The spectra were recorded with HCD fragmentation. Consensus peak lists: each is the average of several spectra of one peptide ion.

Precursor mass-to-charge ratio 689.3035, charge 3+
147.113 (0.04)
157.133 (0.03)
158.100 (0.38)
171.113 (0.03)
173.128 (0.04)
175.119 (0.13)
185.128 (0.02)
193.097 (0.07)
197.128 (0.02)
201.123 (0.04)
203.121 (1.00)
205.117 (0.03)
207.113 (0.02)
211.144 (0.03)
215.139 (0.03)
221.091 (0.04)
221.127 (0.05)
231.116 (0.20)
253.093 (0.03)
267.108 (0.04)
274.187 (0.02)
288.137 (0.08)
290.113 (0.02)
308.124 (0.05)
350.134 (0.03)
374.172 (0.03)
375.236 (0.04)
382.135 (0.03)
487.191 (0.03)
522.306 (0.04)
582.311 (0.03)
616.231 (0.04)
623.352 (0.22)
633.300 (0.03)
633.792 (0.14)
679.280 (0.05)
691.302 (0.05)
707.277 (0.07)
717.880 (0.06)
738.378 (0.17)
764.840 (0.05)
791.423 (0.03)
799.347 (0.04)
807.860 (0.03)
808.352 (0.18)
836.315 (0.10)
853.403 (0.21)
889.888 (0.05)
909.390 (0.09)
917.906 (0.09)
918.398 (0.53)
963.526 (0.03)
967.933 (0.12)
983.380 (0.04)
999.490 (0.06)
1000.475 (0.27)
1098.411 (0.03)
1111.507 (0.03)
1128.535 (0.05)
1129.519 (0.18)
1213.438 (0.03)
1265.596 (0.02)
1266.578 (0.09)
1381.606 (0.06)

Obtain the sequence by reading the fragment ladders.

Precursor m/z 689.3035, charge 3+, neutral mass 2064.889 Da.

y fragments, read from the C-terminus, starting with one water and one proton (19.018):
y1 175.119: +156.101 = R
y2 274.187: +99.068 = V
y3 375.236: +101.049 = T
y4 522.306: +147.070 = F
y5 623.352: +101.046 = T
y6 738.378: +115.026 = D
y7 853.403: +115.025 = maybe D
y8 1000.475: +147.072 = F
y9 1129.519: +129.044 = E
y10 1266.578: +137.059 = H
y11 1381.606: +115.028 = D
Spacing between the final y ion and MH+: 684.29 = residues not identified by this step

The b series is read from the N-terminus and starts from a proton (1.007):
b2 231.116: +230.109 = a gap that fits E + T, or M + V (order open)
b3 288.137: +57.021 = G

Across the two ladders, b 288.137 to the complement of y 1381.606: 397.16 = residues not identified by this step

The steps fix <230.109>G<397.16>DHEF<115.025>DTFTVR, where a mass stands for residues that they leave open.

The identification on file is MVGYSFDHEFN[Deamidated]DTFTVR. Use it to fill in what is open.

230.109 = MV (calculated 230.109)
397.16 = YSF (calculated 397.164)
115.025 = N[Deamidated] (calculated 115.027)
The whole peptide comes to 2064.889 Da, against 2064.889 measured.

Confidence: 99%
What each peak is:
int(TV-CO)	173.128
y1	175.119
int(GY-CO)	193.097
int(TV)	201.123
a2	203.121
int(GY)	221.091
b2	231.116
int(DH)	253.093
int(HE)	267.108
y2	274.187
b3	288.137
int(GYS-H2O)	290.113
int(GYS)	308.124
int(SFD)	350.134
y3	375.236
int(DHE)	382.135
int(SFDH)	487.191
y4	522.306
y5	623.352
y10++	633.792
y11++	691.302
y6	738.378
y12++	764.840
y13-H2O++	799.347
y13++	808.352
y7	853.403
y14++	889.888
y15-H2O++	909.390
y15++	918.398
y16++	967.933
y8	1000.475
y9-H2O	1111.507
y9	1129.519
y10	1266.578
y11	1381.606